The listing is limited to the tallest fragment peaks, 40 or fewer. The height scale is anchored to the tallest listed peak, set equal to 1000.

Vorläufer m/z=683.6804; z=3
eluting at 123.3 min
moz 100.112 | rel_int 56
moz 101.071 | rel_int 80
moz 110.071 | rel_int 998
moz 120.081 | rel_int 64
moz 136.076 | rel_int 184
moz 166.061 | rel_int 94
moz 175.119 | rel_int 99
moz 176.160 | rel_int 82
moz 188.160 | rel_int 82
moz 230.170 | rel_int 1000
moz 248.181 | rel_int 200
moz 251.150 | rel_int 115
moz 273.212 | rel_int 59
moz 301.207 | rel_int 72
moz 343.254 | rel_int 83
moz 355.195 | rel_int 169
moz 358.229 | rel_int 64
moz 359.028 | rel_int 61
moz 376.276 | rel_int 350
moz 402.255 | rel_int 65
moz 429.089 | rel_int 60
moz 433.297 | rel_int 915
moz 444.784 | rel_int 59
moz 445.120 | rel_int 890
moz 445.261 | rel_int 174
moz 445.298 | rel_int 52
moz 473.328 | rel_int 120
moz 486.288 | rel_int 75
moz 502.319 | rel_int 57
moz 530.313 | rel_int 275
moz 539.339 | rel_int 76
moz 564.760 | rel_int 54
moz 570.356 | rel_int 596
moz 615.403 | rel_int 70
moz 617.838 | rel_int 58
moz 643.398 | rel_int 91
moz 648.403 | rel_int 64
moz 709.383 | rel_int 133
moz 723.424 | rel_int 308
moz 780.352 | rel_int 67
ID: (+229.16)-LHGGDLVANYPYDETR
Confidence: 0.55
Other contenders: none in contention
Assigned peaks:
  175.12 y_1+ +R
  780.35 y_6+
  343.25 b_1+ +(+229.16)-L
  709.38 b_5+
  355.20 b_5++
  110.07 imm H
  136.08 imm Y
  230.17 tag ion

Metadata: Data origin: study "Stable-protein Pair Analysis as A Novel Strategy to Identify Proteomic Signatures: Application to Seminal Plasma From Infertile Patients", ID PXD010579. The sample material stems from Homo sapiens. Proteins were proteolysed with trypsin. Fragmentation by HCD; spectra measured on LTQ Orbitrap Velos.